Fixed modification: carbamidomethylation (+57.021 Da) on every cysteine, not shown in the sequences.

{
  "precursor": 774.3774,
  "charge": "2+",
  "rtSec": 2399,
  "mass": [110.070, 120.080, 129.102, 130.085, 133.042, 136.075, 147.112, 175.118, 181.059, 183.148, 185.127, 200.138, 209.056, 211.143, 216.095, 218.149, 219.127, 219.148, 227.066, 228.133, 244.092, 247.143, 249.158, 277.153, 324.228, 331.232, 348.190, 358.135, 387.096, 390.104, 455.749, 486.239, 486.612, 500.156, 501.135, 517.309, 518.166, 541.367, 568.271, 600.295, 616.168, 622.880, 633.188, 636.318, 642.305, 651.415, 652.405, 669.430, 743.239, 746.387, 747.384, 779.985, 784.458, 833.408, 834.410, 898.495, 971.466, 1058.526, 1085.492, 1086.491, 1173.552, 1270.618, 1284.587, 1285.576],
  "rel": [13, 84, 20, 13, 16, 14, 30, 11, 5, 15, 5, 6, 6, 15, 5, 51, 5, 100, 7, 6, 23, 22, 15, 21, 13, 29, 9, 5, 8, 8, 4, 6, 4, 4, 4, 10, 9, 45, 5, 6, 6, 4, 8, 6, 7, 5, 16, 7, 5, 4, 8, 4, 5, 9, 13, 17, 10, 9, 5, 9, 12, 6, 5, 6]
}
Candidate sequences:
  FVQDCGGDQPIIAK - very strong
Elemental formula: C67H106N18O22S
Mass error: -3.1 ppm
Share of listed intensity explained: 68%
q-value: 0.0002
Protein's organism: Nitrospira moscoviensis
Precursor neutral mass: 1546.740 Da
Residues the ladder does not order: F1-V2, P10-I11
Explained peaks: 120.080 imm. F, 129.102 y1-H2O, 130.085 y1-NH3, 133.042 imm. C(cam), 147.112 y1, 183.148 int(PI-CO), 185.127 int(IA), 200.138 y2-H2O, 211.143 int(PI), 216.095 int(QD-CO), 218.149 y2, 219.148 a2, 228.133 int(VQ), 244.092 int(QD), 247.143 b2, 324.228 int(PII), 331.232 y3, 358.135 int(GGDQ), 390.104 int(DCGG), 541.367 y5, 642.305 y12-H2O++, 652.405 y6-NH3, 669.430 y6, 784.458 y7, 898.495 y9, 1058.526 y10, 1173.552 y11, 1284.587 y12-NH3
Probably mixed in: IYALDHSNDAALSR (2+, m/z 773.39): 175.118 y1, 277.153 b2, 348.190 b3, 517.309 y5, 833.408 y8, 1085.492 y10

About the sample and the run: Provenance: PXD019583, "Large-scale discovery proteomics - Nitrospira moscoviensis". Sample source (organism): Nitrospira moscoviensis. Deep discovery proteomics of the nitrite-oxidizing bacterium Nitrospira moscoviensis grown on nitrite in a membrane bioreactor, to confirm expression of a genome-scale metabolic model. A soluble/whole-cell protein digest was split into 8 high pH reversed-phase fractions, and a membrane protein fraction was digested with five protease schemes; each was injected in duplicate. Conditions of this sample: run type: fraction series; strain: M-1; genome: NZ_CP011801.1; material: cells; medium: NOB mineral salts medium with nitrite; setting: membrane bioreactor, steady state; extract: soluble protein fraction, high pH reversed-phase fractionated; fraction: high pH fraction 3. The digestion used trypsin. Spectra from Q Exactive.